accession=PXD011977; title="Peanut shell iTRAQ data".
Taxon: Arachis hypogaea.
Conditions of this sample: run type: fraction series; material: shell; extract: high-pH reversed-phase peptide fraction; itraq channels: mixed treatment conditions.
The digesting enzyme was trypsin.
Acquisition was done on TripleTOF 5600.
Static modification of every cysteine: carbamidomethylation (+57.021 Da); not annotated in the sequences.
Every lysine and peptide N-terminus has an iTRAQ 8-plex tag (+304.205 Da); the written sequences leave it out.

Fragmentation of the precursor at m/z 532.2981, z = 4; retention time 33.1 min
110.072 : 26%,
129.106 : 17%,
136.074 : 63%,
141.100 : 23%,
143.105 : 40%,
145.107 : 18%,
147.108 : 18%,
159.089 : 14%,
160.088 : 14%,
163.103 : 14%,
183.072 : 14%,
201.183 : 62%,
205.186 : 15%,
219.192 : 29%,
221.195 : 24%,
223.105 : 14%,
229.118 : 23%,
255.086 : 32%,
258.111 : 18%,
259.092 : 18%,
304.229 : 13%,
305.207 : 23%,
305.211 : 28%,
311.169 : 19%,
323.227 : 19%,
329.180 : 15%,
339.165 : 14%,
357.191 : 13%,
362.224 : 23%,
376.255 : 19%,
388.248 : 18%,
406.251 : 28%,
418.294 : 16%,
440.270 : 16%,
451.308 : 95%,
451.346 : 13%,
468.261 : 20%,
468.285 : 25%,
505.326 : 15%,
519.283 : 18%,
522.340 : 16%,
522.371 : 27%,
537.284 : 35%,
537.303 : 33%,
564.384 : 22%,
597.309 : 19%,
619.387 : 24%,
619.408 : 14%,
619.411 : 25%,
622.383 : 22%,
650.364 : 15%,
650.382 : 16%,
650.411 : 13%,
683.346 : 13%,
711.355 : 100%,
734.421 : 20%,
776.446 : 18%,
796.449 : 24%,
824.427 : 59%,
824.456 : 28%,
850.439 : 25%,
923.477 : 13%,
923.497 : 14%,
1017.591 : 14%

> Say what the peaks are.
136.07 = immonium Y | 305.21 = whole tag | 440.27 = a1+ | 451.31 = y1+ | 468.29 = b1+ | 505.33 = y2-NH3+ | 522.34 = y2+ | 597.31 = b2+ | 619.41 = y3+ | 683.35 = a3+ | 711.36 = b3+ | 734.42 = y4+ | 796.45 = a4+ | 824.46 = b4+ | 923.50 = b5+

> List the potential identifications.
YENLVEAGVIDPAK
Reliability: high, 99%
Other possibilities: none